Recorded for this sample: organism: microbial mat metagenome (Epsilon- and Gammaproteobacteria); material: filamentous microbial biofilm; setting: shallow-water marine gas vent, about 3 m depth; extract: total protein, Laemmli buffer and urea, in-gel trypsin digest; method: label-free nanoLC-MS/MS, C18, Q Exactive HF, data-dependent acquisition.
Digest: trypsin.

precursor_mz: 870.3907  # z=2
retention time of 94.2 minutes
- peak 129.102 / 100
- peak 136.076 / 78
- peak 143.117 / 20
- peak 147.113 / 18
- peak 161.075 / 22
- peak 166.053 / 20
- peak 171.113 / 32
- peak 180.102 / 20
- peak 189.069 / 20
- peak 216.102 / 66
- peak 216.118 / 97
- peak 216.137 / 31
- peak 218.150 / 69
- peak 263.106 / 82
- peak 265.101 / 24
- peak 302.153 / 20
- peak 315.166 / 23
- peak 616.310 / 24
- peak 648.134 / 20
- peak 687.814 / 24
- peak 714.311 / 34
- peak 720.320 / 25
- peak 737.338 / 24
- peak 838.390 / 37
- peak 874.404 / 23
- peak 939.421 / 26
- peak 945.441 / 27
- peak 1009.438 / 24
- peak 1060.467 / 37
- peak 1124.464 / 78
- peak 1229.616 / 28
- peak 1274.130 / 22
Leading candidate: GMLSNLDAHSSFM(ox)DAK
Probability correct: 99%
Modifications: oxidation on M13 | Formula: C72H114N20O26S2 | Share of listed intensity explained: 47% | Bond coverage: 7 of 15 | Neutral mass: 1738.767 Da | Stretches of unproven order: G1-M2, S4-L6, A8-S10, S11-D14
Peak assignments:
147.11	y1
218.15	y2
714.31	y6
1009.44	y9
1124.46	y10
189.07	b2
302.15	b3
616.31	b6
129.10	y1-H2O
315.17	y3-H2O
874.40	y8-CH4SO
945.44	y9-CH4SO
1060.47	y10-CH4SO
161.08	a2
838.39	p-CH4SO++